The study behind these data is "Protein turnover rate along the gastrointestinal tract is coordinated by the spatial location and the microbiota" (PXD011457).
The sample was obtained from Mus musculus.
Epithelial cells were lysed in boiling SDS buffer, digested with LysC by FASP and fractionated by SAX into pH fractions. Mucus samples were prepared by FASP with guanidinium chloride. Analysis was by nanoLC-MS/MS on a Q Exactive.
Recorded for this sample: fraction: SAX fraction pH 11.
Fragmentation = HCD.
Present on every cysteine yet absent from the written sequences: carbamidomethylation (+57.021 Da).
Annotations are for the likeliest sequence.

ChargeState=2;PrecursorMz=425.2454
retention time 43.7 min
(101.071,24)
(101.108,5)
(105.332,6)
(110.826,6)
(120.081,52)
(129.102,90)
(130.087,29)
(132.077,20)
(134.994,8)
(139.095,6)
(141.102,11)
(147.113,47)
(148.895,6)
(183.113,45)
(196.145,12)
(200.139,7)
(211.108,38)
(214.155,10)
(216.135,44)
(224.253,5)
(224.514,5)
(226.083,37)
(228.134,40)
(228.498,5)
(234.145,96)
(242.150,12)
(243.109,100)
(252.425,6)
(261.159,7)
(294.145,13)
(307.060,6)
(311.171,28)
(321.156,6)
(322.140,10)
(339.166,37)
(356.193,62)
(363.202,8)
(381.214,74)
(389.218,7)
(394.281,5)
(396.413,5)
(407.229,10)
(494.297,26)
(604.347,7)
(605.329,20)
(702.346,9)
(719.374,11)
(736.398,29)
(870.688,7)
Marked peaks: 101.07 [immonium Q], 101.11 [immonium K], 120.08 [immonium F], 129.10 [y1-H2O], 130.09 [y1-NH3], 147.11 [y1], 200.14 [a2], 211.11 [b2-NH3], 214.16 [int QL-CO], 216.14 [y2-H2O], 228.13 [b2], 234.15 [y2], 242.15 [int QL], 243.11 [int NQ], 261.16 [int LF], 339.17 [b3-NH3], 356.19 [b3], 363.20 [y3-H2O], 381.21 [y3], 389.22 [int QLF], 494.30 [y4], 604.35 [y5-H2O], 605.33 [y5-NH3], 719.37 [y6-NH3], 736.40 [y6]
Possible sequences:
* LNQLFSK (prob. 99%)
Calculated monoisotopic mass: 848.4756 Da; Intensity explained: 76%; Backbone bonds with an ion: 6 of 6; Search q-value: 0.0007; Neutral mass: 848.476 Da; Stretches of unproven order: none